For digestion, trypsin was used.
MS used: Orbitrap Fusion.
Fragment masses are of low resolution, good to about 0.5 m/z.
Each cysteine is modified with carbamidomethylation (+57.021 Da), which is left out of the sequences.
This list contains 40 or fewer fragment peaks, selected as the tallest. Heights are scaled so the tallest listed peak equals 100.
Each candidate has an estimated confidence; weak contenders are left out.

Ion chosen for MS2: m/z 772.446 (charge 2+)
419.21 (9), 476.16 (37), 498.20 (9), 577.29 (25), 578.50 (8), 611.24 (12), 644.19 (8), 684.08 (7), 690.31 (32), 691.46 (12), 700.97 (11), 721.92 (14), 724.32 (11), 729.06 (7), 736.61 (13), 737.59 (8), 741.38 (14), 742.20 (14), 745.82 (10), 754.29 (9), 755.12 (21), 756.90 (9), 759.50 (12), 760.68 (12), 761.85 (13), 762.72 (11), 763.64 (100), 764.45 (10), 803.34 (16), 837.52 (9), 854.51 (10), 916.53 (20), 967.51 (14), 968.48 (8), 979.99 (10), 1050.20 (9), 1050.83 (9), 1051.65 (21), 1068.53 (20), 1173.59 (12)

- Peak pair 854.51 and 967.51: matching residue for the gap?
  The observed gap, 113.00, agrees with the residue mass of leucine or isoleucine (L/I), 113.08.

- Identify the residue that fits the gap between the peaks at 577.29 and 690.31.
  That is a gap of 113.02, so it matches leucine or isoleucine (L/I) (residue mass 113.08).

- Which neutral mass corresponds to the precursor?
  1542.877 Da, the result of (m/z minus 1.00728) times 2.

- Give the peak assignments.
  y3 +PFR	419.21
y4 +G	476.16
y5 +T	577.29
y6 +I	690.31
y7 +L	803.34
y8 +L	916.53
y11 +SGL	1173.59
b7	741.38
b8 +L	854.51
b9 +I	967.51
b10 +T	1068.53
b5-17	498.20
b6-17	611.24
b7-17	724.32
parent-18^2+	763.64
y6 isotope	691.46
b9 isotope	968.48

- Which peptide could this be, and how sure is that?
  QLESGLLLITGPFR (confidence 0.99)

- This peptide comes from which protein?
  60S ribosomal protein L6 (KP509_29G021300, A0A8T2R777), residues 110 to 123.

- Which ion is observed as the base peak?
  mz=763.64; ion=parent-18^2+; description=the whole peptide after loss of water

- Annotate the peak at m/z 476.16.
  m/z 476.16 represents y4, namely the last 4 residues (GPFR), charge 1+.